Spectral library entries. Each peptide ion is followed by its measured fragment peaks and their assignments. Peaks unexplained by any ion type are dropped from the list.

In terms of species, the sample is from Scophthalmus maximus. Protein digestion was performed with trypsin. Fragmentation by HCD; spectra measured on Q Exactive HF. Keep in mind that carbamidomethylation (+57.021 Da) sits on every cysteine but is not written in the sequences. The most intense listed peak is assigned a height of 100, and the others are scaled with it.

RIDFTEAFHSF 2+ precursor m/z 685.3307
980.484,100 = b8
952.485,24 = a8
833.416,26 = b7
762.377,15 = b6
676.320,44 = precursor-H2O++
602.791,37 = b10++
559.274,34 = b9++
390.177,17 = y3
385.219,8 = b3
372.166,12 = y3-H2O
285.135,4 = internal FH
253.120,4 = y2
225.098,9 = internal HS
166.087,4 = y1
120.081,36 = Imm-F
110.071,96 = Imm-H
Probability: 99%

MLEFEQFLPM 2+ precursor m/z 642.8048
925.409,5 = b7
778.343,5 = b6
650.292,5 = b5
632.280,3 = b5-H2O
521.241,2 = b4
405.177,5 = internal FEQ
389.218,2 = internal QFL
387.169,2 = internal FEQ-H2O
374.175,5 = b3
360.197,2 = y3
277.119,2 = internal EF
276.135,2 = internal QF
261.159,2 = internal FL
247.111,100 = y2
245.132,3 = b2
243.135,2 = internal LE
217.137,5 = a2
215.139,3 = internal LE-CO
120.081,35 = Imm-F
Probability: 99%

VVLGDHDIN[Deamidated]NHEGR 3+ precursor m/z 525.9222
955.426,18 = y8
840.398,18 = y7
831.447,14 = b8-H2O
738.842,20 = y13++
727.311,36 = y6
710.289,7 = y6-NH3
689.310,98 = y12++
680.796,13 = y12-NH3++
680.306,19 = y12-H2O++
632.769,38 = y11++
624.256,6 = y11-NH3++
623.764,8 = y11-H2O++
612.285,28 = y5
604.255,7 = y10++
546.745,31 = y9++
538.227,26 = y9-NH3++
498.238,13 = y4
493.237,11 = y13+++ isotope
492.898,8 = y13+++
459.876,26 = y12+++
425.140,9 = internal GDHD
423.196,6 = internal LGDH
422.182,5 = y11+++
364.161,6 = y6++
361.187,13 = y3
306.647,12 = y5++
253.093,7 = internal DH
249.624,6 = y4++
232.140,14 = y2
199.144,40 = b2
175.119,13 = y1
171.149,100 = a2
110.071,27 = Imm-H
Probability: 98%